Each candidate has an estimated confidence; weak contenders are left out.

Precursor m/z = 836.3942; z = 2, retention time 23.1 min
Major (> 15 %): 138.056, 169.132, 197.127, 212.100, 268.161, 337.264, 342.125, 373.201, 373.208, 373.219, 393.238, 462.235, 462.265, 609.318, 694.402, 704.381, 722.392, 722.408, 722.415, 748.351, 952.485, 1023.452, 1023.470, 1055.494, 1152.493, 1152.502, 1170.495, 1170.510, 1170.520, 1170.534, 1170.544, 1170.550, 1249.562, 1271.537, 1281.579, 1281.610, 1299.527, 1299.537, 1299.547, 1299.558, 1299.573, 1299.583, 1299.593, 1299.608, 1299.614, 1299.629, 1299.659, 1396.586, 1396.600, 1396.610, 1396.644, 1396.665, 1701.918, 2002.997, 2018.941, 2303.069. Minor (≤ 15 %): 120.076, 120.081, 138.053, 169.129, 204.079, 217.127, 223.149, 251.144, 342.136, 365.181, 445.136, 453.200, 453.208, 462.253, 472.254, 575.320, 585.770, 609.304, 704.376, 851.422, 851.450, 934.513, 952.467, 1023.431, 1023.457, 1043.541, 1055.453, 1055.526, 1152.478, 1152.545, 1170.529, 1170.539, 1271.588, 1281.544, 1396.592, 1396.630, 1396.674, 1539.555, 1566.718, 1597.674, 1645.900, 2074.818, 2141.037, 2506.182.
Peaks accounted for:
y4: 373.208
b4: 472.254
b5 +H: 609.318
b6 +L: 722.392
b7 +E: 851.450
b8 +T: 952.485
b9 +C: 1055.494
b10 +D: 1170.529
b10++: 585.770
b11 +E: 1299.573
b12 +P: 1396.630
b13++ +V: 748.351
b14 +A: 1566.718
b6-H2O: 704.381
b10-H2O: 1152.502
b11-H2O: 1281.544
a6: 694.402
a11: 1271.588
F immonium: 120.081
Peptide call: FPNIHLETCDEPVAS
Chance of being right: 0.99
Modified residues: none
Molecular formula: C73H110N18O25S
Calculated mass: 1670.7610 Da
Explained intensity: 16%
Bonds covered: 11 of 14
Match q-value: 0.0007
Protein: Calsyntenin-1 (CLSTN1, O94985)
Location: 284-298
Taxon: Homo sapiens
Residues the ladder does not order: F1-I4

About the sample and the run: The sample derives from Homo sapiens. The sample: run type: fraction series; strain: IHW09060; material: HLA-homozygous B lymphoblastoid cells; medium: RPMI with 15% fetal bovine serum and sodium pyruvate; extract: HLA-DQ-bound peptides (SPVL3 antibody affinity eluate); fraction: RP-HPLC fraction 22. These peptides were analyzed without prior protease digestion. These spectra were measured on TripleTOF 5600.